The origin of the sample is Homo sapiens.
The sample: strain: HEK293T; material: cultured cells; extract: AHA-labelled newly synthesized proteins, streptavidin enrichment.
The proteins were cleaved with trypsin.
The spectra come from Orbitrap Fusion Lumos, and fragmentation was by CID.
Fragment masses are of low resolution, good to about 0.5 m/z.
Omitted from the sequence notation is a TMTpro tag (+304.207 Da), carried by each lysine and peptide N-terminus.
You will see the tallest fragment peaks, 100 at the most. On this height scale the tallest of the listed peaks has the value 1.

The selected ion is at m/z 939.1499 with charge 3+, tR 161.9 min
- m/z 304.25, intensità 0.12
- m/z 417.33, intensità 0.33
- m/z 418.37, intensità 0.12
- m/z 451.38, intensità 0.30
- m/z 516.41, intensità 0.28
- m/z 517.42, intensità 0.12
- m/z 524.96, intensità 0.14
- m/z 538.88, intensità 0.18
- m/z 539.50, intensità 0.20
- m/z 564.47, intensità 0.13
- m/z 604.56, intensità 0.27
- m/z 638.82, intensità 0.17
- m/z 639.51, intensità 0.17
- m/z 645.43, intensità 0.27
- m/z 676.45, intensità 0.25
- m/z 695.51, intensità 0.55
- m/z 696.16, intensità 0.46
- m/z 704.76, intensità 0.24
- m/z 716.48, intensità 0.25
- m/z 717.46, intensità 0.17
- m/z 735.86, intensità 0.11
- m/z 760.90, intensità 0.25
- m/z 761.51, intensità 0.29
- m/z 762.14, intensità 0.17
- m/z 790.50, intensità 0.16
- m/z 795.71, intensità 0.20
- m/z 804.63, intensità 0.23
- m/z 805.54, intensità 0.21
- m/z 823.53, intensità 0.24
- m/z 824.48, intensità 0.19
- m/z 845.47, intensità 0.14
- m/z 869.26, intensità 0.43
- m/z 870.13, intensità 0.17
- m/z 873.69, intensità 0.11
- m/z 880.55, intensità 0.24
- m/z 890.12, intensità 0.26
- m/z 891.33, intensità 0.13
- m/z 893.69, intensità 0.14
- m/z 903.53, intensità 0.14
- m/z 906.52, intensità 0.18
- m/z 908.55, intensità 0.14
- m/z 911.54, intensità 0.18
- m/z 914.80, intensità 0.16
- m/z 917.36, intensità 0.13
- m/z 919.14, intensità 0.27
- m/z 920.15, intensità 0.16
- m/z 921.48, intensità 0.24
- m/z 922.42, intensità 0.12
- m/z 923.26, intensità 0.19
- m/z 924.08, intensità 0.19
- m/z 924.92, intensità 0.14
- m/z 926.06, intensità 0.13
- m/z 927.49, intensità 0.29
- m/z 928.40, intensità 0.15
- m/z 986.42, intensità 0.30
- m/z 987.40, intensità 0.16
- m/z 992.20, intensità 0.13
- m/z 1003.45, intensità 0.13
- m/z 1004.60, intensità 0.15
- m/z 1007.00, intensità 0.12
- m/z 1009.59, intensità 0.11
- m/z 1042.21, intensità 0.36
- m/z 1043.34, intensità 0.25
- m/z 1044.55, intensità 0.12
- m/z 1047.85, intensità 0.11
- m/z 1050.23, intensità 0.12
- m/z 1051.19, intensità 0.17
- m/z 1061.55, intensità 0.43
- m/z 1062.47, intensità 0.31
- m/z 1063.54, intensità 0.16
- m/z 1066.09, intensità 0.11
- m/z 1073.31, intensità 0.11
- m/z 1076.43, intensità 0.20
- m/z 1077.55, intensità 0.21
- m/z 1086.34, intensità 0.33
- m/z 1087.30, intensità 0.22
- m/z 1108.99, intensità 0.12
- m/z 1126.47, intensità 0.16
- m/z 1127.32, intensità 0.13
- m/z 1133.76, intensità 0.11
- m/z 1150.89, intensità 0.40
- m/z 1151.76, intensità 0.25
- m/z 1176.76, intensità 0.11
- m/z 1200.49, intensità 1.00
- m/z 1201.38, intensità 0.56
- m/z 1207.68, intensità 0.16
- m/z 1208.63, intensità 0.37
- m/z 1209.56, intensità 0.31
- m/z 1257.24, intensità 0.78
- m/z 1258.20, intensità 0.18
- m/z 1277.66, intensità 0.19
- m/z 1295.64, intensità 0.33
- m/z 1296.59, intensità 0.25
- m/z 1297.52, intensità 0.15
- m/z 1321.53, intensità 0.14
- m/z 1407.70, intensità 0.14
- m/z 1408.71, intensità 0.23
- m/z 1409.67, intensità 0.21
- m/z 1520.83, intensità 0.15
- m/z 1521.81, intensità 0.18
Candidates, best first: {"EEIFGPVMSILSFDTEAEVLER": 0.99}
PTMs: only the fixed ones
Source protein: 4-trimethylaminobutyraldehyde dehydrogenase (ALDH9A1, P49189)
Residues: 390-411
Observed mass: 2814.428 Da
Annotated peaks: 1200.49 b19++; 869.26 b13-H2O++; 1061.55 y9; 1150.89 b18++; 1208.63 y10; 417.33 y3; 1295.64 y11; 1086.34 b17++; 1062.47 y9 iso1; 1209.56 y10 iso1; 986.42 b15++; 516.41 y4; 645.43 y5; 1296.59 y11 iso1; 716.48 y6; 676.45 b3; 823.53 b4; 880.55 b5; 804.63 b12++; 1408.71 y12; 1409.67 y12 iso1; 1521.81 y13; 1207.68 b8; 1520.83 b11; 845.47 y7; 304.25 y2; 418.37 y3 iso1; 517.42 y4 iso1